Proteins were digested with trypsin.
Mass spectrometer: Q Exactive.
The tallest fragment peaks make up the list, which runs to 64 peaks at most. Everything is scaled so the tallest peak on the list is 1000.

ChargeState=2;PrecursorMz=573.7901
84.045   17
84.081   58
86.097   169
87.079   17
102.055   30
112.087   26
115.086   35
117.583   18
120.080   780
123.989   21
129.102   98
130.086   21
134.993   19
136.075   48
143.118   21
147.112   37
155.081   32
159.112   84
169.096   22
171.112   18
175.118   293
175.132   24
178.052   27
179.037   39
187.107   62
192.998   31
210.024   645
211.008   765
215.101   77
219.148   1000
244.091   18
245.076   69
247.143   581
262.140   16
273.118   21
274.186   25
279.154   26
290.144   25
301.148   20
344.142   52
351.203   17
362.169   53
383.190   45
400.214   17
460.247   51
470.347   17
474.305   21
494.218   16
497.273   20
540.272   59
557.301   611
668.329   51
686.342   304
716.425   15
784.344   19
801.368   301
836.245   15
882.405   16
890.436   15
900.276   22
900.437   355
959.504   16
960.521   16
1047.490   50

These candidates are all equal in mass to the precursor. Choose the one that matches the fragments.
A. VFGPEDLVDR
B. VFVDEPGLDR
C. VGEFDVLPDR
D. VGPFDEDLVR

Answer: B
b and y ions matched in the spectrum: 5 for A, 9 for B, 3 for C and 3 for D.

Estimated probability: 0.99
Assignments: {"84.045": "imm. E-H2O", "86.097": "imm. L/I", "102.055": "imm. E", "112.087": "imm. R-NH3", "120.080": "imm. F", "143.118": "GL-CO internal", "155.081": "PG internal", "171.112": "GL internal", "175.118": "y1", "187.107": "VD-CO internal", "215.101": "VD internal", "219.148": "a2", "245.076": "DE internal", "247.143": "b2", "273.118": "y2-NH3", "279.154": "y5^2+", "290.144": "y2", "344.142": "VDE internal", "362.169": "FVD internal", "383.190": "PGLD internal", "460.247": "y4", "540.272": "y5-NH3", "557.301": "y5", "668.329": "y6-H2O", "686.342": "y6", "784.344": "y7-NH3", "801.368": "y7", "900.437": "y8"}